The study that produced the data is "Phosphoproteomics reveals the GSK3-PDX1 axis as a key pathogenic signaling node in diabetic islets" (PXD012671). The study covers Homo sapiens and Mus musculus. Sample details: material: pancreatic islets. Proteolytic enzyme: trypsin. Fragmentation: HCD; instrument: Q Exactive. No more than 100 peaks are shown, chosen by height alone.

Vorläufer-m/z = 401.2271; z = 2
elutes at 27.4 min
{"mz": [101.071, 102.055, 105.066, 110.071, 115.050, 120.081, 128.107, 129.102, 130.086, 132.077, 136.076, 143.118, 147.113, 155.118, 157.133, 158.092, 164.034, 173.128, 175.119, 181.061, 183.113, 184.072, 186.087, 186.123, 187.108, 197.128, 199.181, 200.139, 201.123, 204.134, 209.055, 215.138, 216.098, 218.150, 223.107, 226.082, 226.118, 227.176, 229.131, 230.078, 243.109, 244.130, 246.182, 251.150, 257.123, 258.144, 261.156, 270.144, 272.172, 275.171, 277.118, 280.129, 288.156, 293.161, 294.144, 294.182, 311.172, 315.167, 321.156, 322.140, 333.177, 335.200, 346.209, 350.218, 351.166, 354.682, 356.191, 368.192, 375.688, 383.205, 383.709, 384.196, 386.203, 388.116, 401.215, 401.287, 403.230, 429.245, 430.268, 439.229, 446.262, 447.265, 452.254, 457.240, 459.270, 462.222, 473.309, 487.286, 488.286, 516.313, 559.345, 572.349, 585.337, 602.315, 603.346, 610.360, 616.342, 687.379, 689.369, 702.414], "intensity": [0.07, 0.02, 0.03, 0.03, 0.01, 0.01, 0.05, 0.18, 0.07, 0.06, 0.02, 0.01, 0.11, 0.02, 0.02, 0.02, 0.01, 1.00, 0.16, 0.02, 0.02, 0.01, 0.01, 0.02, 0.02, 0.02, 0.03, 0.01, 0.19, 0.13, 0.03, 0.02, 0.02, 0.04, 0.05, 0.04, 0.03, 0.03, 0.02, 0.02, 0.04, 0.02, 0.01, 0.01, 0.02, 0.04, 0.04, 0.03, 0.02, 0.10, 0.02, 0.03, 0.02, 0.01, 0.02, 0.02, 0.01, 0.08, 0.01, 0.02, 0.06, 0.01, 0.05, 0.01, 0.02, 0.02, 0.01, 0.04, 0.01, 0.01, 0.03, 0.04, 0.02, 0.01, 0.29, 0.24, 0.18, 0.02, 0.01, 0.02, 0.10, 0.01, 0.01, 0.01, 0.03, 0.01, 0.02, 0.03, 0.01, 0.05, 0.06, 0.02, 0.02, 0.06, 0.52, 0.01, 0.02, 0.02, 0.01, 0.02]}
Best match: NQLLEGK, 98%
Matched intensity: 19%
Bond coverage: 5 of 6
Order taken from the database: N1-Q2
Annotation: {"101.071": "imm(Q)", "102.055": "imm(E)", "129.102": "y1-H2O", "130.086": "y1-NH3", "147.113": "y1", "186.123": "y2-H2O", "187.108": "y2-NH3", "204.134": "y2", "226.082": "b2-NH3", "243.109": "b2", "315.167": "y3-H2O", "333.177": "y3", "335.200": "y6-H2O^2", "356.191": "b3", "446.262": "y4", "447.265": "y4 13C", "452.254": "b4-NH3", "559.345": "y5"}